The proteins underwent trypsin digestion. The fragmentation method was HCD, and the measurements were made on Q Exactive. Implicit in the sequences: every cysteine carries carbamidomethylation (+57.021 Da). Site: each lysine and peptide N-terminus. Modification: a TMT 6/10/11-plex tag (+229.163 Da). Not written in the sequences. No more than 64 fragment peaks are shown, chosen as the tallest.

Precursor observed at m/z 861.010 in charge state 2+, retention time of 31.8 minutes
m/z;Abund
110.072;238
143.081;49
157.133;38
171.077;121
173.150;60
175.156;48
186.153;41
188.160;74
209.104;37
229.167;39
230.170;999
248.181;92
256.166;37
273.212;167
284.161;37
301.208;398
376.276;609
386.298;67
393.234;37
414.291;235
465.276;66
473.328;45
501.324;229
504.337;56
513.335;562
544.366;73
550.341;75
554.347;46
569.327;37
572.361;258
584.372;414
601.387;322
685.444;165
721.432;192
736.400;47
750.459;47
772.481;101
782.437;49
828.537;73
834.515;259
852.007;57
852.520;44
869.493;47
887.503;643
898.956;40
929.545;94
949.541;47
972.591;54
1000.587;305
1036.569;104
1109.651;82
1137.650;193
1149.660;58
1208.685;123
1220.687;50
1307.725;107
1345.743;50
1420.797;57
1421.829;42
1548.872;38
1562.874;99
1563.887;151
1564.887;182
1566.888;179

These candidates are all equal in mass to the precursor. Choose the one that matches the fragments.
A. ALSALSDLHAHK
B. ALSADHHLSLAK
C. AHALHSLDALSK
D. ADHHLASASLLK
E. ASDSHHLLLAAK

The answer is ALSALSDLHAHK, option A. b and y ions matched to peaks: 22 for A, 10 for B, 4 for C, 4 for D and 4 for E.

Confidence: 0.99
Ion assignments:
110.072,Imm-H
209.104,int(HA)
230.170,cleaved tag
273.212,a1
301.208,b1
376.276,y1
386.298,a2
414.291,b2
473.328,a3
501.324,b3
513.335,y2
544.366,a4
554.347,b4-H2O
569.327,b9++
572.361,b4
584.372,y3
685.444,b5
721.432,y4
772.481,b6
834.515,y5
852.007,precursor-H2O++
869.493,b7-H2O
887.503,b7
949.541,y6
972.591,a8
1000.587,b8
1036.569,y7
1109.651,a9
1137.650,b9
1149.660,y8
1208.685,b10
1220.687,y9
1307.725,y10
1345.743,b11